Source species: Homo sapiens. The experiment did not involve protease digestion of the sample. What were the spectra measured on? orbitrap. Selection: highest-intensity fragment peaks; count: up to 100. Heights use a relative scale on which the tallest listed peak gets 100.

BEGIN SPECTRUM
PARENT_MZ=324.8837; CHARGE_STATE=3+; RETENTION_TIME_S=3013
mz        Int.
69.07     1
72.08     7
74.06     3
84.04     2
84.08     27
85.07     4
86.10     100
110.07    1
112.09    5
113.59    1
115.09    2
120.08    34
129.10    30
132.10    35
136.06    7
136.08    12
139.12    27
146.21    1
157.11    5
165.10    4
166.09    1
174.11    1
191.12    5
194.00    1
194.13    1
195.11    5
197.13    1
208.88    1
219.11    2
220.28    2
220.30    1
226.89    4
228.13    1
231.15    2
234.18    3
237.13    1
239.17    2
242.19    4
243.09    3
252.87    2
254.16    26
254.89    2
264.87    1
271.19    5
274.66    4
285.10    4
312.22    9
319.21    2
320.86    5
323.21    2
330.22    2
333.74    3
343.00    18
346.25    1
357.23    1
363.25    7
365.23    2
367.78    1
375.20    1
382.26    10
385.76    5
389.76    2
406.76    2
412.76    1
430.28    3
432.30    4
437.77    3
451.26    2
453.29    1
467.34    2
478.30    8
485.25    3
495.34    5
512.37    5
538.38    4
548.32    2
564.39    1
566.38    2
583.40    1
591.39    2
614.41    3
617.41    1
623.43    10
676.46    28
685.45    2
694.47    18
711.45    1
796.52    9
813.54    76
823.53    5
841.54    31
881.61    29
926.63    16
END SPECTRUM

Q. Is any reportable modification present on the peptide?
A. No, none.

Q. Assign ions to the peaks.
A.
| m/z | ion |
|---|---|
| 132.10 | y1 +L |
| 478.30 | y4 +KAF |
| 591.39 | y5 +L |
| 254.16 | b2 +RP |
| 382.26 | b3 +K |
| 495.34 | b4 +L |
| 623.43 | b5 +K |
| 312.22 | b5++ |
| 694.47 | b6 +A |
| 841.54 | b7 +F |
| 237.13 | b2-NH3 |
| 365.23 | b3-NH3 |
| 239.17 | b4-H2O++ |
| 676.46 | b6-H2O |
| 823.53 | b7-H2O |
| 412.76 | b7-NH3++ |
| 467.34 | a4 |
| 813.54 | a7 |
| 191.12 | int. AF-CO |
| 219.11 | int. AF |
| 242.19 | int. KL |
| 84.08 | immonium K-NH3 |
| 86.10 | immonium L/I |
| 112.09 | immonium R-NH3 |
| 120.08 | immonium F |

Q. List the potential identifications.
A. RPKLKAFL 0.99

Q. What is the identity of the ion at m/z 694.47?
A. It is b6 at m/z 694.47: the first 6 residues (RPKLKA), charge 1+.

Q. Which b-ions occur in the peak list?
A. b2, b3, b4, b5, b6 and b7.